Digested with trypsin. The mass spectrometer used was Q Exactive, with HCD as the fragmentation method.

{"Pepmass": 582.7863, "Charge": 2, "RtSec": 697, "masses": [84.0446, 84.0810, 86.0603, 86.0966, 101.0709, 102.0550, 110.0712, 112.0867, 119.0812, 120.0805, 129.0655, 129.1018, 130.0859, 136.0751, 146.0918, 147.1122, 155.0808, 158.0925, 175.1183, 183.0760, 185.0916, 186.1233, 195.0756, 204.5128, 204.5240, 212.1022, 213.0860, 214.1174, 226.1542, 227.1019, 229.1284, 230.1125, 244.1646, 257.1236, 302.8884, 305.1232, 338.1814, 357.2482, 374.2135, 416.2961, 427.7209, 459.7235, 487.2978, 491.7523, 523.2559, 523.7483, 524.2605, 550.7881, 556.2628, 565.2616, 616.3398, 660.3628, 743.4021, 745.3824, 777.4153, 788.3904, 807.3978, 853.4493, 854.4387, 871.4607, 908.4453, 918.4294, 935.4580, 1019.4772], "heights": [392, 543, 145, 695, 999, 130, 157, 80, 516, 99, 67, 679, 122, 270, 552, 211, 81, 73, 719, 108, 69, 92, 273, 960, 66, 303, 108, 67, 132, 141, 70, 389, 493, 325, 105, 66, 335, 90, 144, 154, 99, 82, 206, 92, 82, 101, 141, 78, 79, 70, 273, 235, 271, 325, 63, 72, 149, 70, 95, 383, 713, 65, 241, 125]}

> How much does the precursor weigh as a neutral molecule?
A neutral mass of 1163.558 Da follows from (m/z − 1.00728) × 2.

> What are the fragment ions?
175.1183 is y1 +R, 416.2961 is y3 +LK, 660.3628 is y5 +ED, 807.3978 is y6 +M(ox), 935.4580 is y7 +Q, 230.1125 is b2 +TQ, 158.0925 is y1-NH3, 743.4021 is y6-CH4SO, 871.4607 is y7-CH4SO, 918.4294 is y7-NH3, 459.7235 is y7-NH3++, 523.2559 is y8-H2O++, 523.7483 is y8-NH3++, 212.1022 is b2-H2O, 213.0860 is b2-NH3, 550.7881 is p-CH4SO++, 84.0446 is Imm-E-H2O, 84.0810 is Imm-K-NH3, 86.0966 is Imm-L/I, 101.0709 is Imm-Q, 102.0550 is Imm-E, 112.0867 is Imm-R-NH3

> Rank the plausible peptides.
TQQM(ox)EDLKR (firm, 99%)

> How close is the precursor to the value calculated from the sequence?
m/z (calc) = 582.7875; error = -2.1 ppm.

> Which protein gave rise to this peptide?
Myosin-6 (Myh6, Q02566), residues 1311 to 1319.